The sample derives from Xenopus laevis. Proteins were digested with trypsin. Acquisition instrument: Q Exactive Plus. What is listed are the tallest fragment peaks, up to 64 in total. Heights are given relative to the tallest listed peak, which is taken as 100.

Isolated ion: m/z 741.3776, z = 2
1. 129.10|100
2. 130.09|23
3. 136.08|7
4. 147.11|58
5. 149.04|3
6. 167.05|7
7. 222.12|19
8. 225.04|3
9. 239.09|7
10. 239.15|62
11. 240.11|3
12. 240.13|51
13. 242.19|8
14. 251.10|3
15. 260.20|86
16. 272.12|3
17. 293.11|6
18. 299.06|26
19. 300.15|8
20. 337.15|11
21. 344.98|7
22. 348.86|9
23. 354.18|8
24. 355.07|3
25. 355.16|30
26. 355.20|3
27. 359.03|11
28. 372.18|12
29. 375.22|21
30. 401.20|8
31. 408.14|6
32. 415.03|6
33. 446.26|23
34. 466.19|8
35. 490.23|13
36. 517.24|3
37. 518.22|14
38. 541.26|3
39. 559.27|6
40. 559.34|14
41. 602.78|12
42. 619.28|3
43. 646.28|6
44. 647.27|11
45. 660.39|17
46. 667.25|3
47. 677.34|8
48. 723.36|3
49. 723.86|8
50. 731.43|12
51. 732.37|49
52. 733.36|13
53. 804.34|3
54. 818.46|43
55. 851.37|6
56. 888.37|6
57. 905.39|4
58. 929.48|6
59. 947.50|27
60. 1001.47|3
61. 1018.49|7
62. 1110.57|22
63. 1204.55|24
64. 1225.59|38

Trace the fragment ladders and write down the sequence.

The 2+ precursor ion, m/z 741.3776, has neutral mass 1480.741 Da.

y ladder from the C-terminus, baseline water + proton = 19.018:
y1 147.11: +128.09 = K
y2 260.20: +113.09 = L/I
y3 375.22: +115.02 = D
y4 446.26: +71.04 = A
y5 559.34: +113.08 = L/I
y6 660.39: +101.05 = T
y7 731.43: +71.04 = A
y8 818.46: +87.03 = S
y9 947.50: +129.04 = E
y10 1110.57: +163.07 = Y
y11 1225.59: +115.02 = D
Step from the final y ion to the whole peptide (MH+): 256.16 = possibly K + Q

Sequence with mass gaps: <gap 256.16>DYESATLADLK. L is written for L/I.

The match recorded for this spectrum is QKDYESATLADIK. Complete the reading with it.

The gap of 256.16 is QK, calculated 256.154.
Calculated mass 1480.741 Da; observed 1480.741 Da.

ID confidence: 99%
Assigned peaks:
129.10	y1-18
260.20	y2
239.15	b2-18
147.11	y1
240.13	b2-17
732.37	precursor-18^2+
818.46	y8
1225.59	y11
355.16	b3-17
947.50	y9
1204.55	b11-18
130.09	y1-17
446.26	y4
1110.57	y10
375.22	y3
660.39	y6
559.34	y5
518.22	b4-17
731.43	y7
602.78	b11-18^2+
372.18	b3
647.27	b5-17
401.20	internal TLAD
354.18	b3-18
677.34	y12^2+
242.19	y2-18
300.15	internal LAD
136.08	imm. Y
1018.49	b9-18
646.28	b5-18
408.14	internal DYE
293.11	internal YE
804.34	b7-18
517.24	b4-18